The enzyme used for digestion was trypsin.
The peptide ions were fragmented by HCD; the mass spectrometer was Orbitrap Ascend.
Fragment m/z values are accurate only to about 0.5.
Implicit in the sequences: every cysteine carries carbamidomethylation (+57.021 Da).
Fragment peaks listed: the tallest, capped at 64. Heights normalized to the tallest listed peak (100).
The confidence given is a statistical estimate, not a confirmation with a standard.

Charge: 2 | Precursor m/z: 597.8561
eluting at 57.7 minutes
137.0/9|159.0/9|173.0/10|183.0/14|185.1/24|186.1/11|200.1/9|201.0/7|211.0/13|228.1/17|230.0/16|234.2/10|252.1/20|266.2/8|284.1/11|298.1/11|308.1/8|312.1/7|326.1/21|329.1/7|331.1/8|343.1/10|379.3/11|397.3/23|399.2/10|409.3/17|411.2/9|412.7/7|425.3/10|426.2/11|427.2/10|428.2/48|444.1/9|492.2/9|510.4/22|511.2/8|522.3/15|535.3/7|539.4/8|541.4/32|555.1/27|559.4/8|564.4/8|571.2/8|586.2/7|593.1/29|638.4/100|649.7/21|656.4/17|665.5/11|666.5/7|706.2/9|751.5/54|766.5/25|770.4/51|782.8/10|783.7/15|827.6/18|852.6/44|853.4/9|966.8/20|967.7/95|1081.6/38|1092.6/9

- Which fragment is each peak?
  y5 (638.4) | y8 (967.7) | y6 (751.5) | a7 (770.4) | y7 (852.6) | y9 (1081.6) | y9++ (541.4) | y1 (185.1) | y3 (397.3) | y4 (510.4) | b3-NH3 (326.1) | b2 (228.1) | b2-NH3 (211.0) | y3-H2O (379.3) | b4-H2O (426.2) | y2 (284.1) | b3 (343.1) | a2 (200.1) | y7 isotope (853.4) | y2-H2O (266.2) | y4 isotope (511.2) | b5-H2O (539.4)

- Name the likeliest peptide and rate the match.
  1. LNDTIQLLVR[+10.0083] (prob. 99%)

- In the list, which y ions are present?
  y1, y2, y3, y4, y5, y6, y7, y8 and y9.

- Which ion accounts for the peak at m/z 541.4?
  m/z 541.4 corresponds to y9++, i.e. the last 9 residues (NDTIQLLVR), charge 2+.

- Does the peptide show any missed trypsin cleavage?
  None.

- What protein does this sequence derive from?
  E3 ubiquitin-protein ligase UHRF1 (UHRF1, Q96T88), residues 65 to 74.